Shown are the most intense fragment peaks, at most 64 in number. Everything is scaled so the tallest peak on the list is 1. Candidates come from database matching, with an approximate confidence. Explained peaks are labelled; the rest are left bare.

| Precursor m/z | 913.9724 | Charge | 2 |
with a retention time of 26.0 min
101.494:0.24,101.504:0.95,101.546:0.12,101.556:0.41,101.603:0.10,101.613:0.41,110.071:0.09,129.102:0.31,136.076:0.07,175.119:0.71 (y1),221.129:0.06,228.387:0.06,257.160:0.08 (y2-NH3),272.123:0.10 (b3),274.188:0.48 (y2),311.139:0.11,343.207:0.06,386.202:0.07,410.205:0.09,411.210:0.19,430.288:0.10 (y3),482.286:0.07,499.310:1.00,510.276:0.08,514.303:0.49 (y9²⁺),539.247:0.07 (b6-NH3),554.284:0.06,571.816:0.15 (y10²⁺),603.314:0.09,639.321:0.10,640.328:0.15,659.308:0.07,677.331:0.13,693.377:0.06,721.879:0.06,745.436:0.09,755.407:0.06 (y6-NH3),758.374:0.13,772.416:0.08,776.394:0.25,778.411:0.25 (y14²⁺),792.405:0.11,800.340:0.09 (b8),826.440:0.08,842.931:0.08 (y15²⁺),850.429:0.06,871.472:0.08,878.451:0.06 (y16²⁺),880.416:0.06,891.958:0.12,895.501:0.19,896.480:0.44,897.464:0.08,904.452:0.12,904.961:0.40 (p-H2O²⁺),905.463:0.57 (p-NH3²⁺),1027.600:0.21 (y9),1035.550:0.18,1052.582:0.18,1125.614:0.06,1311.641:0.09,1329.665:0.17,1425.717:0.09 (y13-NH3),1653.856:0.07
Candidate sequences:
1. AAELGNEDALANVERVR (near certain)
PTMs: none
Formula: C75H127N25O28
Calculated monoisotopic mass: 1825.9282 Da
Mass error: +1.1 ppm
Intensity explained: 34%
Bonds covered: 8 of 16
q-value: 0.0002
Protein's organism: Akkermansia muciniphila

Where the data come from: The sample material stems from Akkermansia muciniphila ATCC BAA-835. Proteins were cut into peptides with trypsin. Acquired on Orbitrap Exploris 480 with HCD.